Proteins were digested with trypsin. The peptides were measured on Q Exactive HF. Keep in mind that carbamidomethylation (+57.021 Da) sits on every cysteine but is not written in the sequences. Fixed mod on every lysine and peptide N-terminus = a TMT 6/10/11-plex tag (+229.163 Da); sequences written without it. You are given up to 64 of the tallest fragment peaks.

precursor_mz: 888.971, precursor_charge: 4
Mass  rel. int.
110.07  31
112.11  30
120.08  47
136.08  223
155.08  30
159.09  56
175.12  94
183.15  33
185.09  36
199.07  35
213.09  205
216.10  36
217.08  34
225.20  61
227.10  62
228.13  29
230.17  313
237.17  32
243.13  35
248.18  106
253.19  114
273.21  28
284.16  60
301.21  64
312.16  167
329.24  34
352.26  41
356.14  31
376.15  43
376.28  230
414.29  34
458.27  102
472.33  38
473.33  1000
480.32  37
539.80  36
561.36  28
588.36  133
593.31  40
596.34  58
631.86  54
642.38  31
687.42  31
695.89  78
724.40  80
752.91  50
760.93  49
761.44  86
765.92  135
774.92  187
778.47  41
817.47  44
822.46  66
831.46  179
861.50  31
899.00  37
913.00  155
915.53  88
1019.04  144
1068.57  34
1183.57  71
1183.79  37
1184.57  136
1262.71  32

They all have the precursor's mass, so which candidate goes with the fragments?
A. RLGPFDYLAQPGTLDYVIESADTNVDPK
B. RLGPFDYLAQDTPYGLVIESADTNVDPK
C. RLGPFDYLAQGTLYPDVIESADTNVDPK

Candidate C.

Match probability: 99%
Interpreted peaks: y2 473.33, intact tag 230.17, y1 376.28, imm(Y) 136.08, int(PD) 213.09, b12^2+ 774.92, b13^2+ 831.46, int(PDV) 312.16, b14^2+ 913.00, b16^2+ 1019.04, b12-18^2+ 765.92, y3 588.36, b6^2+ 458.27, b6 915.53, b11^2+ 724.40, b10^2+ 695.89, b13-18^2+ 822.46, b8^2+ 596.34, b9^2+ 631.86, imm(F) 120.08, int(YPD) 376.15, int(PD-28) 185.09, b7^2+ 539.80, int(TN) 216.10, int(ES-18) 199.07, int(IE) 243.13, int(ES) 217.08, b17^2+ 1068.57, y2^2+ 237.17, b9 1262.71, y4 687.42, int(GP) 155.08